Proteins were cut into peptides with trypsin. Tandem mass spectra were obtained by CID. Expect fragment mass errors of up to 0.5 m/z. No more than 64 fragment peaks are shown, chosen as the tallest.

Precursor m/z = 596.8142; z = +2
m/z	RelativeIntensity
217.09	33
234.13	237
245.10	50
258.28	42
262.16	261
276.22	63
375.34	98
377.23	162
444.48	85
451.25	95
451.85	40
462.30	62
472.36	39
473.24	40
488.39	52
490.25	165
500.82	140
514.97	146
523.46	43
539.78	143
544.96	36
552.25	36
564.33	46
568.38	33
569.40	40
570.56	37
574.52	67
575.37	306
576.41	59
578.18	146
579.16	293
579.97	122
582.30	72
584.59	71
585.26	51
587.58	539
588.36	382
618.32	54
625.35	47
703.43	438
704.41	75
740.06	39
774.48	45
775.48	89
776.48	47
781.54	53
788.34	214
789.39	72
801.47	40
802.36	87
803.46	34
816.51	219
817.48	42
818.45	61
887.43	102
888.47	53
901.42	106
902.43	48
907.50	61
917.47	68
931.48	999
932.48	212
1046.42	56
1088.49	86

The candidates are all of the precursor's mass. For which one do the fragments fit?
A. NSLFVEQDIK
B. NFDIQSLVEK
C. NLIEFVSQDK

B fits best. A count of matched b and y ions gives 5 for A, 15 for B and 6 for C.

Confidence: 0.99
Ion assignments:
234.13,a2
245.10,b2-NH3
262.16,b2
276.22,y2
375.34,y3
377.23,b3
462.30,a4
472.36,b4-H2O
473.24,b4-NH3
488.39,y4
490.25,b4
539.78,y9++
575.37,y5
576.41,y5 isotope
587.58,precursor-H2O++
618.32,b5
703.43,y6
704.41,y6 isotope
801.47,b7-NH3
816.51,y7
817.48,y7 isotope
818.45,b7
917.47,b8
931.48,y8
932.48,y8 isotope
1046.42,b9